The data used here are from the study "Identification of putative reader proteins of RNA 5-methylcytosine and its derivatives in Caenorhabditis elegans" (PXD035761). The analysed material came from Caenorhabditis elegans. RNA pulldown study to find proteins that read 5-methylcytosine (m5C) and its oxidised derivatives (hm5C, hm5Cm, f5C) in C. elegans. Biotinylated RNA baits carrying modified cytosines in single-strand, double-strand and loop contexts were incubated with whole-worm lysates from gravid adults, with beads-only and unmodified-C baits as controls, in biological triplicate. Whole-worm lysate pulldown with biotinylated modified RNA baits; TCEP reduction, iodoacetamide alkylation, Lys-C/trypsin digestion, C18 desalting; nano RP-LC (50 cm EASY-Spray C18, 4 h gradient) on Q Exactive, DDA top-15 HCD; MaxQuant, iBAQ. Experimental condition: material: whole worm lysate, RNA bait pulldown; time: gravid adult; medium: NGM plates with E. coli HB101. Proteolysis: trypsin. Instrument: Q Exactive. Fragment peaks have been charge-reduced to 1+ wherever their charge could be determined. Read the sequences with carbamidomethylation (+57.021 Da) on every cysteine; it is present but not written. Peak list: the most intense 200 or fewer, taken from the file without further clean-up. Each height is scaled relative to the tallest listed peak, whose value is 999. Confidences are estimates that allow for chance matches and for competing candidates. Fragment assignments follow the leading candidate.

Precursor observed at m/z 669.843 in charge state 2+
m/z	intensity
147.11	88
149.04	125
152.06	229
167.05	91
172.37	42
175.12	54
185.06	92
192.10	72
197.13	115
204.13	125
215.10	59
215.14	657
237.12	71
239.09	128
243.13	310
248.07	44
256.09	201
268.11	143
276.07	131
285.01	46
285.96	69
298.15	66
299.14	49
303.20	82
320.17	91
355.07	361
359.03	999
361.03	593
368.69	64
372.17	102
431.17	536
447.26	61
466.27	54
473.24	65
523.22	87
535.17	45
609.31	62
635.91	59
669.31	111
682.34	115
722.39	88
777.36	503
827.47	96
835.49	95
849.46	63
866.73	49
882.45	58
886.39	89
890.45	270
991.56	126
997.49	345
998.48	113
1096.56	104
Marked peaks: [(215.14, "a2"), (997.49, "y9"), (243.13, "b2"), (204.13, "y2"), (682.34, "y6"), (1096.56, "y10"), (147.11, "y1"), (303.20, "y3"), (882.45, "y8"), (466.27, "y4")]
Peptide call: ELVDSITDYVGK - 99%
Formula: C59H95N13O22
Calculated mass: 1337.6715 Da
Matched intensity: 23%
Bond coverage: 8 of 11
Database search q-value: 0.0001
Protein match: MIF4G domain-containing protein (ifg-1, A0A486WX07)
Protein positions: 969-980
Species: Caenorhabditis elegans
Observed mass: 1337.671 Da